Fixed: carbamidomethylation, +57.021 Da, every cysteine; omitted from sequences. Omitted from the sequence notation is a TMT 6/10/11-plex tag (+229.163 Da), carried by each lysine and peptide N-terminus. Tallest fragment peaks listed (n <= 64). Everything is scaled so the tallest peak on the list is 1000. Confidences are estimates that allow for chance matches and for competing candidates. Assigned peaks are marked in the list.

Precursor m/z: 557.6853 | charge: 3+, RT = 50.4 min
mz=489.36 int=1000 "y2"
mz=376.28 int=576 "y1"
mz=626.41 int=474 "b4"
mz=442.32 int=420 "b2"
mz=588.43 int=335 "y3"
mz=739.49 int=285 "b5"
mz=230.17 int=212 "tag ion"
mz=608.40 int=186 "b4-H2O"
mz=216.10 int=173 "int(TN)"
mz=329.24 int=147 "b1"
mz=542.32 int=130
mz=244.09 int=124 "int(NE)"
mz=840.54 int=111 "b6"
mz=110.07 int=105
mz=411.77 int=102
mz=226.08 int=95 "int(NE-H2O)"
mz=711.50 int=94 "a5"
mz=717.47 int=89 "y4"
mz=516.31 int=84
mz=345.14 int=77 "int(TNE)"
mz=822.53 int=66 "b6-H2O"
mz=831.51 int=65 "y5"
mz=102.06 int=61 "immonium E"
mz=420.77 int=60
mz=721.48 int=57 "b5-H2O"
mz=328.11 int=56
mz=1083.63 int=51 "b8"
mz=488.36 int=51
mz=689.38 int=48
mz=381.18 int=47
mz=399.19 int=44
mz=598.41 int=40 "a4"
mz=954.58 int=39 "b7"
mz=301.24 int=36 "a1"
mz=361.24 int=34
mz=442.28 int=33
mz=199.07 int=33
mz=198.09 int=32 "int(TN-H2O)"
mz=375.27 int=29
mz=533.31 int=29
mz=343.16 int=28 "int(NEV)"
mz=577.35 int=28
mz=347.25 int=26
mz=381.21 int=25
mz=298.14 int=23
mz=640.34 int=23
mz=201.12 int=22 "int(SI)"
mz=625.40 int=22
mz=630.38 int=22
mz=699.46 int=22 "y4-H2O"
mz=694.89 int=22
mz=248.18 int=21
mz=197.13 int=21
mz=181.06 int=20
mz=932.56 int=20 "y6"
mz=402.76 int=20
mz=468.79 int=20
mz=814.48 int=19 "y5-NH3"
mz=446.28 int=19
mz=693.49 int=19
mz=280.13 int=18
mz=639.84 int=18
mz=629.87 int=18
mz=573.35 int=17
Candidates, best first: {"VLPSITNEVLK": "99%"}
Mods: only the fixed ones | Elemental formula: C71[13C]8H137N15[15N]2O21 | Calculated mass: 1670.0384 Da | Error: -2.6 ppm | Bond coverage: 9 of 10 | Neutral mass: 1670.034 Da

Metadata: organism=Eriocheir sinensis. Experimental condition: material: androgenic gland. Enzyme: trypsin. Spectra were recorded on Q Exactive HF using HCD fragmentation.